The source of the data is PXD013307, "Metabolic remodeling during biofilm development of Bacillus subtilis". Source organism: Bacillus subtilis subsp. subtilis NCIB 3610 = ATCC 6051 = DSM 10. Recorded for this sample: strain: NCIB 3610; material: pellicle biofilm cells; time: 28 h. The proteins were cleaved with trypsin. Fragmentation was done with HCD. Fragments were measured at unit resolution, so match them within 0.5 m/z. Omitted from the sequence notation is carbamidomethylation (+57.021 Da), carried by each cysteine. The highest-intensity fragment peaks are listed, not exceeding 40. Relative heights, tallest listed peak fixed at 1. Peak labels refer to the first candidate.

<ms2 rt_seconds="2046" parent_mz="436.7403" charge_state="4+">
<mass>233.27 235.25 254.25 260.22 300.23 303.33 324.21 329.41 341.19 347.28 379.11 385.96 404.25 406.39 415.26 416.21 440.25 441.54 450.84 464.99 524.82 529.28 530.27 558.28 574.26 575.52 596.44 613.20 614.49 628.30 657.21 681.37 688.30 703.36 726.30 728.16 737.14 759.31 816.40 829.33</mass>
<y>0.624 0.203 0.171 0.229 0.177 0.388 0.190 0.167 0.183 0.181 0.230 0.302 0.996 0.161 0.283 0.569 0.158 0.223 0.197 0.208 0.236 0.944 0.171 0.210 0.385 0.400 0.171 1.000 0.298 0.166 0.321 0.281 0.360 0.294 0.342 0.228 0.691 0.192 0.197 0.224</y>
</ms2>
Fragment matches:
y4	404.25
y14^2	737.14
y11^2	575.52
y6	574.26
b12^2	614.49
y7	703.36
b8^2	415.26
y15^3	524.82
y2	260.22
b8	829.33
y16^3	558.28
b9^2	464.99
y8	816.40
y3	347.28
b8-H2O^2	406.39
b5-H2O	440.25
Best hit: ATVADHPHVLEGIGSLK (confident, 99%)
Molecular formula: C77H126N22O24
Mass error: +0.3 ppm
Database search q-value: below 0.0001
Protein's organism: Bacillus subtilis
Residues the ladder does not order: A4-H6, P7-H8, L16-K17